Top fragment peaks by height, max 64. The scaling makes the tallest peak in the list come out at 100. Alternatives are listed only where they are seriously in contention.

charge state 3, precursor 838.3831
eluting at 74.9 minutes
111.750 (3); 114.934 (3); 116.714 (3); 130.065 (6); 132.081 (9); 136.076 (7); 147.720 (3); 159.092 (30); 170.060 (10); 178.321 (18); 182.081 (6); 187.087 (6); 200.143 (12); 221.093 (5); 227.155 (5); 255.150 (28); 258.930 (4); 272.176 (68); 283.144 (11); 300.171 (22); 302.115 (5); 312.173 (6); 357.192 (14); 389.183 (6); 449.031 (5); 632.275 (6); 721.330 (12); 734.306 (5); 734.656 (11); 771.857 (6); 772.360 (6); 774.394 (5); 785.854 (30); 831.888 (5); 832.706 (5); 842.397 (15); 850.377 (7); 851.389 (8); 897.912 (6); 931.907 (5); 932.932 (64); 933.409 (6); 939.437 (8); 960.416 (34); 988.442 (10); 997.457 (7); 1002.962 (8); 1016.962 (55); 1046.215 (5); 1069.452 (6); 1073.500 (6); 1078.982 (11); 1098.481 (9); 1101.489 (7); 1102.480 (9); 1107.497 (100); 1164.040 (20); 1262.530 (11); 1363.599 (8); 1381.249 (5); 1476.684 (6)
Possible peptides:
* WLGYEPYQITHSSDHFQELY	90%
Modified residues: none
Molecular formula: C118H157N27O35
Error: -2.4 ppm
Share of listed intensity explained: 51%
Bonds covered: 9 of 19
Stretches of unproven order: P6-Q8, H11-L19
Assignments:
ion	m/z
immonium Y	136.076
immonium W	159.092
y1	182.081
internal-GY	221.093
a2	272.176
b2	300.171
b3	357.192
internal-PYQ	389.183
prec-NH3(3+)	832.706
y15(2+)	932.932
y7-H2O	933.409
y16-H2O(2+)	988.442
y16(2+)	997.457
y17(2+)	1078.982
y18-H2O(2+)	1098.481
b18-NH3(2+)	1101.489
y18(2+)	1107.497
y19(2+)	1164.040
y10	1262.530
y11	1363.599
y12	1476.684

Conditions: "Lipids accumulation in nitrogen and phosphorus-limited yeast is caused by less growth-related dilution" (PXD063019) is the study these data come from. Organisms in this study: Yarrowia lipolytica and Rhodotorula toruloides. Recorded for this sample: strain: IFO0880; material: cells; method: label-free data-dependent acquisition, Orbitrap Fusion Lumos. The enzyme used for digestion was trypsin. MS/MS fragmentation: HCD.